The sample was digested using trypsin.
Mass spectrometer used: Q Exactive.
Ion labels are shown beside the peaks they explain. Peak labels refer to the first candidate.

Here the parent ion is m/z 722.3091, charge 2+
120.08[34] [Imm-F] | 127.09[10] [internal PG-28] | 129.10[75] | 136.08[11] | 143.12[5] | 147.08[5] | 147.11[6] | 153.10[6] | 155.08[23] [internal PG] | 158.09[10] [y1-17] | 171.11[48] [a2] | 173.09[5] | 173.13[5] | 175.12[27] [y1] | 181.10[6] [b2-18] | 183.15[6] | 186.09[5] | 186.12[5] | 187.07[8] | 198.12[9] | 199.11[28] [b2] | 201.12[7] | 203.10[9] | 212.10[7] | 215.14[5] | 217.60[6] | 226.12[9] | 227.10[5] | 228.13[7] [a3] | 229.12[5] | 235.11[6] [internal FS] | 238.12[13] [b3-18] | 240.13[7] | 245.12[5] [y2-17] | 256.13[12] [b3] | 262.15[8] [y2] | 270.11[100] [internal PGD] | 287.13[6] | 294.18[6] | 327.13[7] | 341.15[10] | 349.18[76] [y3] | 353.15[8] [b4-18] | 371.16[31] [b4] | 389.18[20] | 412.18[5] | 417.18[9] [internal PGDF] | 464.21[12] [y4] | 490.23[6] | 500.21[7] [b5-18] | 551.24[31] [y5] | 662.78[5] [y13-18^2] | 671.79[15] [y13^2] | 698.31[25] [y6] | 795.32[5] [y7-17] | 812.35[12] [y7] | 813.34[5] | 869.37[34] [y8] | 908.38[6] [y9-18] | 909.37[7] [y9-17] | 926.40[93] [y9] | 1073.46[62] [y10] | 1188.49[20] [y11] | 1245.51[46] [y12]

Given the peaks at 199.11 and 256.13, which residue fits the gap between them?
Gap of 57.02 observed, consistent with residue mass 57.02 for glycine (G).

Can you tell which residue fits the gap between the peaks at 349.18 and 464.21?
The match is aspartate (D): gap 115.03, residue mass 115.03.

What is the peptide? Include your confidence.
TPGDFGGNFSDSSR - firm

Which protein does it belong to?
LysM domain-containing protein (AA0117_g4505, A0A4Q4NKI0, Alternaria alternata), residues 223 to 236; it is shared, with other genes numbering 1.